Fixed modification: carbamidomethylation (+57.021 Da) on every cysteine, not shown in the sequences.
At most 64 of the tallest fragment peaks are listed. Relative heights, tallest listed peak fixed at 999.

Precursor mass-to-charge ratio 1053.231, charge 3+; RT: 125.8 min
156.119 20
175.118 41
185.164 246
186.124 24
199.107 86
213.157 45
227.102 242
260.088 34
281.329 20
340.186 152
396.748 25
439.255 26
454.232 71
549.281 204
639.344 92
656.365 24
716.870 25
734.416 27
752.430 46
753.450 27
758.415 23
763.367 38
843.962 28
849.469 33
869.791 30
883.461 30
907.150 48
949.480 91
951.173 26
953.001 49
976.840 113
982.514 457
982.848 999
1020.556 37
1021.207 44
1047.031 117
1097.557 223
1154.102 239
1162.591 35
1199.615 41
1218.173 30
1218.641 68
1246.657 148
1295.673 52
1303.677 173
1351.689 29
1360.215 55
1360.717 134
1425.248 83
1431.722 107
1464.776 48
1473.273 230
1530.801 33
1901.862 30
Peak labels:
175.118,y1 +R
549.281,y4 +LTC
763.367,y6 +VD
949.480,y8 +SV
1162.591,y10 +NV
1431.722,y13 +PTA
1530.801,y14 +V
843.962,y15++ +R
953.001,y17++ +AF
1047.031,y19++ +GM
1097.557,y20++ +T
1154.102,y21++ +L
1246.657,y23++ +GK
1303.677,y24++ +N
1360.215,y25++ +L
1473.273,y27++ +PE
982.514,y27+++
213.157,b2 +VI
439.255,b4 +PE
1351.689,y25-NH3++
1464.776,y27-NH3++
185.164,a2
186.124,int GK
199.107,int PT
227.102,int PE
340.186,int IPE
454.232,int PELN
639.344,int PELNGK
982.848,y27+++ M+1
1360.717,y25++ M+1
Candidates, best first:
1. VIPELNGKLTGMAFRVPTANVSVVDLTCR	99%
Theoretical neutral mass: 3156.6788 Da; Matched intensity: 83%; Bonds covered: 16 of 28; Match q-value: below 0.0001

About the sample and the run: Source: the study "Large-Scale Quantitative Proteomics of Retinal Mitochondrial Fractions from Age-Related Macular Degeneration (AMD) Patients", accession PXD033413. The origin of the sample is Homo sapiens. Sample details: material: retinal pigment epithelium, organelle-enriched fraction; clinical group: no AMD (Minnesota Grading System stage 1). The enzyme used for digestion was trypsin. Spectra from Orbitrap Fusion Lumos.